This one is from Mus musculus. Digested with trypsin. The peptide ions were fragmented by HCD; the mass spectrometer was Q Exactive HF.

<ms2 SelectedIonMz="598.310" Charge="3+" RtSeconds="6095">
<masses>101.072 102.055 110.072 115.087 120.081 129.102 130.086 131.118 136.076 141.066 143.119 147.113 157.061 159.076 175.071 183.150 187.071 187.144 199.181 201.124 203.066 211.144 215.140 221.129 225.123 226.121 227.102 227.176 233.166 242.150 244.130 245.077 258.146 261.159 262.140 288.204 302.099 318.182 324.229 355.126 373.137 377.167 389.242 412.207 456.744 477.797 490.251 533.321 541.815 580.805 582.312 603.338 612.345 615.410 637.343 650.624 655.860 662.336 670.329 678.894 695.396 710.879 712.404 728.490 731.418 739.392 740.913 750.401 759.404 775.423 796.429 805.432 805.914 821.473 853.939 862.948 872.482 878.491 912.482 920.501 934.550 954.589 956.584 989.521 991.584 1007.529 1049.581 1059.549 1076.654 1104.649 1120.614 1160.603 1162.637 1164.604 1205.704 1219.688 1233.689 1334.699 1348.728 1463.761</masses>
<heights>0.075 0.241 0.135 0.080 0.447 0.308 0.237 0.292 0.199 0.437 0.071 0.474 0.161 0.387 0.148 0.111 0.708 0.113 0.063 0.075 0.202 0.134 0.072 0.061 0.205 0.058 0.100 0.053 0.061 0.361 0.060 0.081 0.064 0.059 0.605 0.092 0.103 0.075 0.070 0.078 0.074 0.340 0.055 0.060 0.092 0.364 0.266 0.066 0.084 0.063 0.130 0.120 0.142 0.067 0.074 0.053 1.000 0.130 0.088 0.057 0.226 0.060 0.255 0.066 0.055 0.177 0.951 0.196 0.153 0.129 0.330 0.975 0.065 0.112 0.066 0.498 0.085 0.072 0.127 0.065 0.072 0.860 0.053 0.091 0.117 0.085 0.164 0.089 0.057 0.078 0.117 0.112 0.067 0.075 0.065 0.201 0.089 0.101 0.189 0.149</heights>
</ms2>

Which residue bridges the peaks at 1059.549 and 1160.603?
The interval measures 101.054 and matches threonine (T), residue mass 101.048.

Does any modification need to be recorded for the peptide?
No reportable modification.

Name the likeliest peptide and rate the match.
SDLGFITFHISADLEK (near certain)

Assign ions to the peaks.
102.06: imm(E) | 110.07: imm(H) | 120.08: imm(F) | 129.10: y1-H2O+ | 130.09: y1-NH3+ | 147.11: y1+ | 175.07: a2+ | 203.07: b2+ | 258.15: y2-H2O+ | 389.24: y3+ | 456.74: y8++ | 580.81: y10++ | 637.34: y11++ | 662.34: y6+ | 710.88: y12++ | 739.39: y13++ | 775.42: y7+ | 912.48: y8+ | 1059.55: y9+ | 1160.60: y10+

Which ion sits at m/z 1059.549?
The ion at m/z 1059.549 is y9+, corresponding to the last 9 residues (FHISADLEK), charge 1+.

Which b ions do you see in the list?
b2.

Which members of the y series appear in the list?
y1, y3, y6, y7, y8, y9, y10, y11, y12 and y13.

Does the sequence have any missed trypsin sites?
No site was missed.